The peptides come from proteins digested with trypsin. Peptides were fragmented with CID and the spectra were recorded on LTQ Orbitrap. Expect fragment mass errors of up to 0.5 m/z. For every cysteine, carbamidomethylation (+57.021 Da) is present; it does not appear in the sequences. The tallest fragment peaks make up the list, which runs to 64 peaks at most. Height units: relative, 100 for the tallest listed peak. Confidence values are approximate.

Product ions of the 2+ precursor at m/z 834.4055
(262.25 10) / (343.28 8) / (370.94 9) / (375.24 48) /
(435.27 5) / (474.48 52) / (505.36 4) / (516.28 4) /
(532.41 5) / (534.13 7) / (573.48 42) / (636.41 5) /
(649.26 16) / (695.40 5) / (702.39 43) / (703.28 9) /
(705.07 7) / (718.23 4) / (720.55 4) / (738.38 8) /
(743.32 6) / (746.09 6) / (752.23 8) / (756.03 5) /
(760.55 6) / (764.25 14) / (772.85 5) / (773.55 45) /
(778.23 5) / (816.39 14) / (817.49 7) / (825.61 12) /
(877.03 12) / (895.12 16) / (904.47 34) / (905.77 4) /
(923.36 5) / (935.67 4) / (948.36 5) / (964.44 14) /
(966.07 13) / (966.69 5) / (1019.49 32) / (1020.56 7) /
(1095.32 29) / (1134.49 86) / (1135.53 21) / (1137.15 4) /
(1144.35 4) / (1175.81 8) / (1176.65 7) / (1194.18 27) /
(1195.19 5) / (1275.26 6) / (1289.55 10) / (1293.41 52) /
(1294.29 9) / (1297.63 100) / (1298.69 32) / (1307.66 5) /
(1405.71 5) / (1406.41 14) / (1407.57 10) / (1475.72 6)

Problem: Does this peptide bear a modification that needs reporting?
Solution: No modifications to list.

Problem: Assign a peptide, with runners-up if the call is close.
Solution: VGDVYDDMAEVVLSR
Posterior probability: 99%

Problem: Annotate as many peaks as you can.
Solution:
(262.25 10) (y2) / (343.28 8) (a4) / (370.94 9) (b4) / (375.24 48) (y3) /
(435.27 5) (n/a) / (474.48 52) (y4) / (505.36 4) (n/a) / (516.28 4) (b5-18) /
(532.41 5) (n/a) / (534.13 7) (b5) / (573.48 42) (y5) / (636.41 5) (n/a) /
(649.26 16) (b6) / (695.40 5) (n/a) / (702.39 43) (y6) / (703.28 9) (y6 M+1) /
(705.07 7) (n/a) / (718.23 4) (n/a) / (720.55 4) (n/a) / (738.38 8) (n/a) /
(743.32 6) (n/a) / (746.09 6) (n/a) / (752.23 8) (n/a) / (756.03 5) (n/a) /
(760.55 6) (n/a) / (764.25 14) (b7) / (772.85 5) (n/a) / (773.55 45) (y7) /
(778.23 5) (n/a) / (816.39 14) (n/a) / (817.49 7) (n/a) / (825.61 12) (p-18(2+)) /
(877.03 12) (n/a) / (895.12 16) (b8) / (904.47 34) (y8) / (905.77 4) (n/a) /
(923.36 5) (n/a) / (935.67 4) (n/a) / (948.36 5) (b9-18) / (964.44 14) (n/a) /
(966.07 13) (n/a) / (966.69 5) (n/a) / (1019.49 32) (y9) / (1020.56 7) (y9 M+1) /
(1095.32 29) (b10) / (1134.49 86) (y10) / (1135.53 21) (y10 M+1) / (1137.15 4) (n/a) /
(1144.35 4) (n/a) / (1175.81 8) (n/a) / (1176.65 7) (n/a) / (1194.18 27) (n/a) /
(1195.19 5) (n/a) / (1275.26 6) (n/a) / (1289.55 10) (n/a) / (1293.41 52) (b12) /
(1294.29 9) (b12 M+1) / (1297.63 100) (y11) / (1298.69 32) (y11 M+1) / (1307.66 5) (n/a) /
(1405.71 5) (n/a) / (1406.41 14) (b13) / (1407.57 10) (b13 M+1) / (1475.72 6) (b14-18)